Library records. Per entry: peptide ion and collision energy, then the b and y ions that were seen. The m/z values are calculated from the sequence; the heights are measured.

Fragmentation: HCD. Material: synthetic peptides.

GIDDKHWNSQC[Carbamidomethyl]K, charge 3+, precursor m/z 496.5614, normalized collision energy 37
147.113 ... 0.27 = y1
171.113 ... 0.36 = b2
286.140 ... 0.06 = b3
307.143 ... 1.00 = y2
318.642 ... 0.01 = y5(2+)
333.664 ... 0.01 = b6(2+)
401.167 ... 0.03 = b4
435.202 ... 0.12 = y3
480.211 ... 0.58 = y7(2+)
483.725 ... 0.02 = b8(2+)
522.234 ... 0.52 = y4
527.241 ... 0.04 = b9(2+)
544.259 ... 0.22 = y8(2+)
601.772 ... 0.15 = y9(2+)
636.277 ... 0.65 = y5
659.286 ... 0.43 = y10(2+)
666.321 ... 0.02 = b6
822.356 ... 0.74 = y6
852.400 ... 0.02 = b7
959.415 ... 0.37 = y7
1087.510 ... 0.01 = y8

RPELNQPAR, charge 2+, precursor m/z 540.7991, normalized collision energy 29
175.119 ... 0.91 = y1
254.161 ... 0.28 = b2
343.209 ... 0.14 = y3
369.698 ... 0.15 = b6(2+)
383.204 ... 0.31 = b3
418.225 ... 0.03 = b7(2+)
453.743 ... 0.07 = b8(2+)
462.749 ... 0.22 = y8(2+)
471.267 ... 0.07 = y4
496.288 ... 0.06 = b4
585.310 ... 0.07 = y5
610.331 ... 0.18 = b5
698.394 ... 0.36 = y6
738.389 ... 0.72 = b6
827.437 ... 0.30 = y7
906.479 ... 0.60 = b8
924.490 ... 1.00 = y8

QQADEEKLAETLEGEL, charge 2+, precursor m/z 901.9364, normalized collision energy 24
132.102 ... 0.11 = y1
257.124 ... 0.41 = b2
261.145 ... 0.17 = y2
318.166 ... 0.26 = y3
328.162 ... 0.13 = b3
443.188 ... 0.10 = b4
447.209 ... 0.55 = y4
507.249 ... 0.03 = b9(2+)
560.293 ... 0.31 = y5
571.770 ... 0.02 = b10(2+)
572.231 ... 0.07 = b5
622.294 ... 0.11 = b11(2+)
678.836 ... 0.19 = b12(2+)
701.274 ... 0.16 = b6
743.357 ... 0.63 = b13(2+)
771.868 ... 0.32 = b14(2+)
790.383 ... 0.22 = y7
829.369 ... 0.08 = b7
836.389 ... 1.00 = b15(2+)
861.420 ... 0.23 = y8
942.453 ... 0.19 = b8
974.504 ... 0.05 = y9
1013.490 ... 0.30 = b9
1102.599 ... 0.16 = y10
1142.532 ... 0.32 = b10
1231.642 ... 0.11 = y11
1243.580 ... 0.18 = b11
1356.664 ... 0.30 = b12
1360.684 ... 0.10 = y12
1475.711 ... 0.18 = y13
1485.707 ... 0.11 = b13
1542.728 ... 0.07 = b14
1546.748 ... 0.42 = y14

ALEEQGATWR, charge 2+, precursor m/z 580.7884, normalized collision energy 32
175.119 ... 0.19 = y1
185.128 ... 0.83 = b2
314.171 ... 0.18 = b3
359.685 ... 0.04 = y6(2+)
361.198 ... 0.19 = y2
424.206 ... 0.02 = y7(2+)
443.214 ... 0.07 = b4
462.246 ... 0.34 = y3
488.728 ... 0.01 = y8(2+)
533.283 ... 0.17 = y4
545.270 ... 0.02 = y9(2+)
571.272 ... 0.01 = b5
590.305 ... 1.00 = y5
628.294 ... 0.01 = b6
699.331 ... 0.01 = b7
718.363 ... 0.67 = y6
847.406 ... 0.63 = y7
976.448 ... 0.73 = y8
1089.532 ... 0.01 = y9

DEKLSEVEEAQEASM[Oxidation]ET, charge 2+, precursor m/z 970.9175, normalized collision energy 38
120.066 ... 0.24 = y1
245.077 ... 0.38 = b2
373.172 ... 0.36 = b3
396.144 ... 0.39 = y3
465.724 ... 0.11 = b8(2+)
483.176 ... 0.17 = y4
486.256 ... 1.00 = b4
530.246 ... 0.12 = b9(2+)
554.213 ... 0.10 = y5
565.764 ... 0.10 = b10(2+)
573.288 ... 0.34 = b5
702.330 ... 0.44 = b6
801.399 ... 0.41 = b7
930.441 ... 0.30 = b8
1059.484 ... 0.24 = b9
1130.521 ... 0.15 = b10
1258.580 ... 0.10 = b11

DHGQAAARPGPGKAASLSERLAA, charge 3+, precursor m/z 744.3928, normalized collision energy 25
253.093 ... 0.59 = b2
310.115 ... 0.13 = b3
404.196 ... 0.06 = b8(2+)
438.173 ... 0.12 = b4
509.210 ... 0.09 = b5
580.247 ... 0.04 = b6
622.318 ... 0.12 = b13(2+)
646.352 ... 0.04 = y6
657.837 ... 0.06 = b14(2+)
693.355 ... 0.08 = b15(2+)
807.386 ... 0.06 = b8
826.466 ... 0.13 = y17(2+)
846.468 ... 0.05 = y8
861.984 ... 0.28 = y18(2+)
897.503 ... 0.41 = y19(2+)
917.505 ... 0.07 = y9
961.532 ... 0.22 = y20(2+)
988.542 ... 0.06 = y10
990.043 ... 1.00 = y21(2+)

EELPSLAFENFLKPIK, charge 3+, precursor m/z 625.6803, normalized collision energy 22
147.113 ... 0.01 = y1
259.092 ... 0.12 = b2
357.250 ... 0.02 = y3
372.177 ... 0.03 = b3
568.329 ... 0.03 = y9(2+)
603.848 ... 0.15 = y10(2+)
660.390 ... 0.06 = y11(2+)
703.906 ... 0.11 = y12(2+)
752.432 ... 1.00 = y13(2+)
808.974 ... 0.14 = y14(2+)
873.495 ... 0.02 = y15(2+)

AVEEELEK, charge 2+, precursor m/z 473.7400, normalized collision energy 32
147.113 ... 0.08 = y1
171.113 ... 0.35 = b2
276.155 ... 0.16 = y2
300.155 ... 0.01 = b3
389.239 ... 0.16 = y3
438.221 ... 0.02 = y7(2+)
518.282 ... 0.14 = y4
647.325 ... 0.22 = y5
776.367 ... 1.00 = y6
875.436 ... 0.06 = y7

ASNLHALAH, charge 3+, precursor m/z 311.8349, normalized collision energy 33
156.077 ... 1.00 = y1
159.076 ... 0.03 = b2
227.114 ... 0.29 = y2
274.651 ... 0.17 = y5(2+)
331.193 ... 0.01 = y6(2+)
340.198 ... 0.10 = y3
411.235 ... 0.20 = y4
523.262 ... 0.09 = b5
548.294 ... 0.08 = y5